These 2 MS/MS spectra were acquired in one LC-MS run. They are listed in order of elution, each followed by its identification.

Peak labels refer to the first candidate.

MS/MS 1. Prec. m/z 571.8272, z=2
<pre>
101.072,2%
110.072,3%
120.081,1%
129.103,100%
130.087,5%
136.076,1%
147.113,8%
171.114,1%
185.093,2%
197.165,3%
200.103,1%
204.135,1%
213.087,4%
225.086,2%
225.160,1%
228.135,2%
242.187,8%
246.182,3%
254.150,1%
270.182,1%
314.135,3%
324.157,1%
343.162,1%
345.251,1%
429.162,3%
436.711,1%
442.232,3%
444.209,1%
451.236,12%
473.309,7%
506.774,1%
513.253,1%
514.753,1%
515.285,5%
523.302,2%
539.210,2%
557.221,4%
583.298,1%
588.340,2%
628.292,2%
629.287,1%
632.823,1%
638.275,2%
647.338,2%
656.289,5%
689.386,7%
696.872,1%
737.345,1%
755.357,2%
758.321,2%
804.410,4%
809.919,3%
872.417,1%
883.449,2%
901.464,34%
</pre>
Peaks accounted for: y1+ at 147.113; y2+ at 246.182; y3+ at 345.251; y5+ at 473.309; y6+ at 588.340; y7+ at 689.386; y8+ at 804.410; y9+ at 901.464; y9++ at 451.236; y10++ at 515.285; b2+ at 242.187; y1-H2O+ at 129.103; y1-NH3+ at 130.087; y9-H2O+ at 883.449; y9-H2O++ at 442.232; y10-NH3++ at 506.774; b2-NH3+ at 225.160; internal GAV at 228.135; internal AVV at 270.182; internal PDT at 314.135; internal N(deam)GAV at 343.162; internal PDTN(deam) at 429.162; internal PDTN(deam)GA at 557.221
Candidates, best first:
- IKPDTN(deam)GAVVK	99%

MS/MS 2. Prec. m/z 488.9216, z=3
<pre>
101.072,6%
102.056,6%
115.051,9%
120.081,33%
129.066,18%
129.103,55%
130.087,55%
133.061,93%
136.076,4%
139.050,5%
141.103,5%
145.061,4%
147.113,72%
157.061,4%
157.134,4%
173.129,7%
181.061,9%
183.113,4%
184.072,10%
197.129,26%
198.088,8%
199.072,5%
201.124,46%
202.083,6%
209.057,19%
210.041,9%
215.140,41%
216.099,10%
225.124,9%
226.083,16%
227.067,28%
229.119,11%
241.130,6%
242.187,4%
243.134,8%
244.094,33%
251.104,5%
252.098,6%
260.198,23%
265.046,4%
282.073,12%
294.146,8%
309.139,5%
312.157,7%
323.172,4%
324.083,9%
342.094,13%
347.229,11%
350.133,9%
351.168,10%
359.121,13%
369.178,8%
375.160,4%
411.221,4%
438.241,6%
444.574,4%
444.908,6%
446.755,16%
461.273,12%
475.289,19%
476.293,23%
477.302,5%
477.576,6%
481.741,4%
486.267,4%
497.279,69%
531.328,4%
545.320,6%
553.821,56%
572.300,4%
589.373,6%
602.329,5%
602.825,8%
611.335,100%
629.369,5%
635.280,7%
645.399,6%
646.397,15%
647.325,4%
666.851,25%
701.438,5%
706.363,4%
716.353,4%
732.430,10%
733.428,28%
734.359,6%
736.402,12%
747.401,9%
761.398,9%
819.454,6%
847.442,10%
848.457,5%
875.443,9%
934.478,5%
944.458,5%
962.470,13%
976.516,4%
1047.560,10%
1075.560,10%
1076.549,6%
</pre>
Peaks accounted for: y1+ at 147.113; y2+ at 260.198; y3+ at 347.229; y4+ at 461.273; y6+ at 736.402; y7++ at 446.755; y8++ at 497.279; y9++ at 553.821; y10++ at 611.335; b2+ at 244.094; b3+ at 359.121; y1-H2O+ at 129.103; y1-NH3+ at 130.087; y2-H2O+ at 242.187; y5-NH3+ at 572.300; y7-NH3++ at 438.241; y8-NH3+ at 976.516; y10-H2O++ at 602.329; y10-NH3++ at 602.825; y11-NH3++ at 666.851; b2-H2O+ at 226.083; b2-NH3+ at 227.067; b3-NH3+ at 342.094; a2+ at 216.099; internal SL-CO at 173.129; internal SL-H2O at 183.113; internal NS-H2O at 184.072; internal IT-H2O at 197.129; internal SL at 201.124; internal NS at 202.083; internal IT at 215.140; internal DI at 229.119; internal DITR at 486.267; imm Q at 101.072; imm F at 120.081
Candidates, best first:
- DQDITRFQNSLK	99%

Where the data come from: The analysed material came from Homo sapiens. Recorded for this sample: method: Q Exactive, LC-MS/MS. The enzyme used for digestion was trypsin. Fragmentation mode: HCD.